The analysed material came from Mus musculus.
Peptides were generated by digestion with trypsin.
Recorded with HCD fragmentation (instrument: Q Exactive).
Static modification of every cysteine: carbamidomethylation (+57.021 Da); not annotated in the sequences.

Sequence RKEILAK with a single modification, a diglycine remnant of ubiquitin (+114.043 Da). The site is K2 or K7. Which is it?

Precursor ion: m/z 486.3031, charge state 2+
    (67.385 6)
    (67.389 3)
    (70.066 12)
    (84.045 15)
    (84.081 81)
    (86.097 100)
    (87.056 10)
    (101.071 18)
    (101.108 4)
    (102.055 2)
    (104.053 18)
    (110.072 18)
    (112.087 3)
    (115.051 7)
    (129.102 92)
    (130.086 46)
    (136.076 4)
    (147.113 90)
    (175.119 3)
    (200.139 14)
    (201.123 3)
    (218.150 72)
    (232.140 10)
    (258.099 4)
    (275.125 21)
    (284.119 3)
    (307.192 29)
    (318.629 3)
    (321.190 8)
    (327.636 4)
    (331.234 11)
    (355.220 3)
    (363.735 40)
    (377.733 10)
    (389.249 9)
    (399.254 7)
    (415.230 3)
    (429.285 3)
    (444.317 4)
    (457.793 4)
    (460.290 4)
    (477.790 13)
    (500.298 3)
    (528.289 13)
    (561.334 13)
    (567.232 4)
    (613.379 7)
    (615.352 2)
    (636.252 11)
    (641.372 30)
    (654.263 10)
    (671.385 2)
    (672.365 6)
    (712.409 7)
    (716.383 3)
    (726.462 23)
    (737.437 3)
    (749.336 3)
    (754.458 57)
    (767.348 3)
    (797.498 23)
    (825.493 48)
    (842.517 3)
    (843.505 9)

K2 fits y1 at 147.113, y2 at 218.150 and b5 at 754.458; the alternative, K7, fails to. K2 is the modified position, so the peptide reads RK(+114.04)EILAK.

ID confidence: 0.99
Peak assignments: Imm-E-H2O (84.045), Imm-K-NH3 (84.081), Imm-L/I (86.097), Imm-K (101.108), Imm-E (102.055), Imm-R-NH3 (112.087), y1-H2O (129.102), y1-NH3 (130.086), y1 (147.113), y2-H2O (200.139), y2-NH3 (201.123), y2 (218.150), b4²⁺ (321.190), y3 (331.234), b5²⁺ (377.733), y4 (444.317), p-NH3²⁺ (477.790), a3 (500.298), b3 (528.289), a4 (613.379), b4 (641.372), a5 (726.462), b5-NH3 (737.437), b5 (754.458), a6 (797.498), b6 (825.493)